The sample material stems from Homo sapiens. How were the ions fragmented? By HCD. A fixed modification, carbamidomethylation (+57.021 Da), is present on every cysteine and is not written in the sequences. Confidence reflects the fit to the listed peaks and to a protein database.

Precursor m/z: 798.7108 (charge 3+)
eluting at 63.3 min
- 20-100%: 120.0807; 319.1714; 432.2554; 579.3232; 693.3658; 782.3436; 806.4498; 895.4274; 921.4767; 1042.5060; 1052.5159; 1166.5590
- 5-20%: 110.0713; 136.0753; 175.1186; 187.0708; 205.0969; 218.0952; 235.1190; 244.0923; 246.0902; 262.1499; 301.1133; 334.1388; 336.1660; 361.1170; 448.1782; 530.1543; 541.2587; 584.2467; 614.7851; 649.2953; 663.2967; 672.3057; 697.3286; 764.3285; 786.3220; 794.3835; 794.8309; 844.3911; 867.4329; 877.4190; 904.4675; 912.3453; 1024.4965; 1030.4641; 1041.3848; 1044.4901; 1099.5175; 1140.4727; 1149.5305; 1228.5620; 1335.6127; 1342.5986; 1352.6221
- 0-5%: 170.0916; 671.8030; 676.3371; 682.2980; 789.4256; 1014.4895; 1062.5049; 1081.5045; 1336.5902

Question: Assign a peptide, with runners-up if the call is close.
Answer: TPHPEGYLFGENMDLNFLGSR
Confidence in the match: very high

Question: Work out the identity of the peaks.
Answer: y1 at 175.1186 | y2 at 262.1499 | y3 at 319.1714 | y4 at 432.2554 | y5 at 579.3232 | y6 at 693.3658 | y7 at 806.4498 | y8 at 921.4767 | y9 at 1052.5159 | y10 at 1166.5590 | y12 at 1352.6221 | b3 at 336.1660 | b7 at 782.3436 | b8 at 895.4274 | b9 at 1042.5060 | b10 at 1099.5175 | b11 at 1228.5620 | b11(2+) at 614.7851 | b12 at 1342.5986 | b12(2+) at 671.8030 | b14(2+) at 794.8309 | y6-NH3 at 676.3371 | y7-NH3 at 789.4256 | y10-NH3 at 1149.5305 | b7-H2O at 764.3285 | b8-H2O at 877.4190 | b10-H2O at 1081.5045 | b10-H2O(2+) at 541.2587 | b12-NH3(2+) at 663.2967 | b14-NH3(2+) at 786.3220 | a8 at 867.4329 | int(EG) at 187.0708 | int(FG) at 205.0969 | int(NM-CO) at 218.0952 | int(PH) at 235.1190 | int(EN) at 244.0923 | int(NM) at 246.0902 | int(GEN) at 301.1133 | int(FGE) at 334.1388 | int(NMD) at 361.1170 | int(FGEN) at 448.1782 | immonium H at 110.0713 | immonium F at 120.0807 | immonium Y at 136.0753 | b12(2+)+i at 672.3057